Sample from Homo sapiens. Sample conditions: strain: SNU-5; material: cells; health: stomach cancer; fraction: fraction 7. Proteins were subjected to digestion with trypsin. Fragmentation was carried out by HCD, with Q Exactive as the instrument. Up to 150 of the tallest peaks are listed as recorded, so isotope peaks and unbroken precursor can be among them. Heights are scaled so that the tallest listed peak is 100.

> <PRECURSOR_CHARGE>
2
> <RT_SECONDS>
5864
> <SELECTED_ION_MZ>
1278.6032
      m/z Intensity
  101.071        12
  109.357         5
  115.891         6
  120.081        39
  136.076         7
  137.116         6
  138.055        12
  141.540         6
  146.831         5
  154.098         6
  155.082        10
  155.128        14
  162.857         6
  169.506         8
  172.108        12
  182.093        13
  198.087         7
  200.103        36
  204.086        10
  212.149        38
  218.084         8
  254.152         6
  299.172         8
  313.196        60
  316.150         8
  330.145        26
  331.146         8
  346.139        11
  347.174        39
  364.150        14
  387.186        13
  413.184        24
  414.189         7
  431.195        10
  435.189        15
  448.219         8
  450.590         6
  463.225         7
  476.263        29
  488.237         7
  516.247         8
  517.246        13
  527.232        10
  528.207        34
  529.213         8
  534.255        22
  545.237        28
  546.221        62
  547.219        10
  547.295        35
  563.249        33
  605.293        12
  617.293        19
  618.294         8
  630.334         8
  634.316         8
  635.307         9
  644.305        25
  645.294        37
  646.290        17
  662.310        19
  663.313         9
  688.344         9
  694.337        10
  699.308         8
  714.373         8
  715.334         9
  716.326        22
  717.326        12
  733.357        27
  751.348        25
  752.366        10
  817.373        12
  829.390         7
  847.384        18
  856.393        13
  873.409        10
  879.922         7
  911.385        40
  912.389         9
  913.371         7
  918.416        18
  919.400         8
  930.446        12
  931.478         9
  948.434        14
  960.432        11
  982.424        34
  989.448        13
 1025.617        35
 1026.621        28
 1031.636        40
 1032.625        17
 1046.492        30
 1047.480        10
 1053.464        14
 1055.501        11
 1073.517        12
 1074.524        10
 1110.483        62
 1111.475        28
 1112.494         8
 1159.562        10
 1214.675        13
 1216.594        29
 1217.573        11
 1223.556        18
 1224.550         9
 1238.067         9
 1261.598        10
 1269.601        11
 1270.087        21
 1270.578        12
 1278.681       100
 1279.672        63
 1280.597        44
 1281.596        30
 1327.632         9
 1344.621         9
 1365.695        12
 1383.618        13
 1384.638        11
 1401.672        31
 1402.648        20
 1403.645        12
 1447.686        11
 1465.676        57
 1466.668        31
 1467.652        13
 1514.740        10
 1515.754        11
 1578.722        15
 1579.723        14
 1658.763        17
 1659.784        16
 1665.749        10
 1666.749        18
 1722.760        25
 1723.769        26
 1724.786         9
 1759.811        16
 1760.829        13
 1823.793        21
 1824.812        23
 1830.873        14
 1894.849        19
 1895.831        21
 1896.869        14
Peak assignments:
m/z 1110.483: y11
m/z 546.221: b5-17
m/z 313.196: y3
m/z 1465.676: y15
m/z 1280.597: y13
m/z 911.385: y8
m/z 347.174: b3
m/z 120.081: immonium F
m/z 212.149: y2
m/z 645.294: b6-17
m/z 200.103: b2
m/z 547.295: y5
m/z 982.424: y9
m/z 563.249: b5
m/z 1401.672: y15-64
m/z 1466.668: y15 13C
m/z 1046.492: y22-17^2+
m/z 1281.596: y13 13C
m/z 476.263: y4
m/z 1216.594: y13-64
m/z 545.237: b5-18
m/z 733.357: b7
m/z 330.145: b3-17
m/z 644.305: b6-18
m/z 751.348: y7
m/z 716.326: b7-17
m/z 1270.087: parent-17^2+
m/z 662.310: b6
m/z 1666.749: y17 13C
m/z 847.384: y8-64
m/z 1223.556: y12
m/z 435.189: internal AFTD
m/z 1578.722: y16
m/z 364.150: internal FTD
m/z 1053.464: y10
m/z 155.128: y1
m/z 1579.723: y16 13C
m/z 182.093: b2-18
m/z 387.186: internal TDVA
m/z 101.071: a1
m/z 817.373: b8-17
m/z 172.108: a2
m/z 1073.517: b11-18
m/z 717.326: b7-17 13C
m/z 1270.578: parent-17^2+ 13C
m/z 960.432: b10-18
m/z 346.139: internal FTD-18
m/z 1447.686: y15-18
m/z 1269.601: parent-18^2+
m/z 1665.749: y17
m/z 694.337: y6
m/z 547.219: b5-17 13C
m/z 431.195: b4-17
m/z 1074.524: b11-18 13C
m/z 1159.562: y12-64
m/z 873.409: b9-18
m/z 912.389: y8 13C
m/z 1224.550: y12 13C
m/z 663.313: b6 13C
m/z 715.334: b7-18
m/z 331.146: b3-17 13C
m/z 448.219: b4
m/z 299.172: internal LGQ
m/z 316.150: internal TDV
m/z 630.334: y6-64
m/z 634.316: a6
m/z 136.076: immonium Y
m/z 137.116: y1-18
Leading candidate: QAFTDVATGSLGQGLGAAC(+57.02)GM(+15.99)AYTGK(+8.01) (0.99)
Chemical formula: C101[13C]6H170N28[15N]2O38S2; Monoisotopic mass: 2555.1876 Da; Error: +1.7 ppm; Intensity explained: 55%; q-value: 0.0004; From protein: Transketolase (TKT, P29401); Location: 115-140; Precursor neutral mass: 2555.192 Da; Order not shown by the fragments: Q1-A2, T8-G9, G12-Q13